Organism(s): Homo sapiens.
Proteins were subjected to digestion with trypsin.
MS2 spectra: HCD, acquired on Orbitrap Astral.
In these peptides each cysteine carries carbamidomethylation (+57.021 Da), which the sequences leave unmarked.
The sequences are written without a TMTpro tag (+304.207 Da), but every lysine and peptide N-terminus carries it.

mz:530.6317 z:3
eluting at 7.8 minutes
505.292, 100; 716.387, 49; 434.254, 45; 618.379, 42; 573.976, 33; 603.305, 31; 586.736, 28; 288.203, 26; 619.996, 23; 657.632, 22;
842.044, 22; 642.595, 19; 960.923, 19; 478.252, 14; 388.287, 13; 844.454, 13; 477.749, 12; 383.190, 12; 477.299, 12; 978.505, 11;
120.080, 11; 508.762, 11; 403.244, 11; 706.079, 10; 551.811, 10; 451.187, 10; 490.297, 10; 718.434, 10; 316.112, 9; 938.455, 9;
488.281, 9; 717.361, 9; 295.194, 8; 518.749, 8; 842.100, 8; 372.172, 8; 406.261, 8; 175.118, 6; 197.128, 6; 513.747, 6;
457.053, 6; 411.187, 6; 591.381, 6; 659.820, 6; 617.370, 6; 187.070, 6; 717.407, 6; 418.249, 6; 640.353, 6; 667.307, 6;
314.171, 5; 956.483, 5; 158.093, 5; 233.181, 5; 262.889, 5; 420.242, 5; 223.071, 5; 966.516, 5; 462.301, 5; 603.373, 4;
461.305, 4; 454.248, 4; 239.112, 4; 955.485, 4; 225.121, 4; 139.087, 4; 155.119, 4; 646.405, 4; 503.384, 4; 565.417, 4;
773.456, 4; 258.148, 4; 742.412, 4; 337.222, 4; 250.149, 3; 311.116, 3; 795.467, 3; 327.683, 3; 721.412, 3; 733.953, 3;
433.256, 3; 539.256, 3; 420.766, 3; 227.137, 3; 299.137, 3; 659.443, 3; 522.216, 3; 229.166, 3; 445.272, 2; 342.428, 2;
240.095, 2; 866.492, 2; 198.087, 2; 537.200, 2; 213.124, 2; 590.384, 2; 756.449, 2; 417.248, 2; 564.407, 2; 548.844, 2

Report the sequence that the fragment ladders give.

The precursor sits at m/z 530.6317 with charge 3+, so the neutral mass is 1588.873 Da.

y ions: C-terminus first, starting mass water plus a proton (19.018):
y1 175.118: +156.100 = R
y2 288.203: +113.085 = L/I
y3 417.248: +129.045 = E
y4 488.281: +71.033 = A
y5 603.305: +115.024 = D
y6 716.387: +113.082 = L/I
y7 844.454: +128.067 = Q
MH+ exceeds the last y ion by 745.43, corresponding to a stretch of undetermined residues

b series read N-terminus first; origin at a proton (1.007):
b1 434.254: +433.247 = E with the terminal +304.21
b2 505.292: +71.038 = A
b3 618.379: +113.087 = L/I

b 618.379 plus y 844.454 differs from the neutral mass plus two protons by 128.05 = Q

It matches EAIQQLDAELR, which is 1588.875 Da by calculation. The mass differences alone cannot distinguish L from I.

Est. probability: 0.99
Explained peaks:
158.093	y1-NH3
175.118	y1
288.203	y2
314.171	internal AEL
316.112	internal DAE
406.261	a1
417.248	y3
434.254	b1
477.299	a2
477.749	y8-H2O(2+)
478.252	y8-NH3(2+)
488.281	y4
505.292	b2
590.384	a3
603.305	y5
618.379	b3
716.387	y6
844.454	y7
955.485	y8-NH3
956.483	y8-NH3+i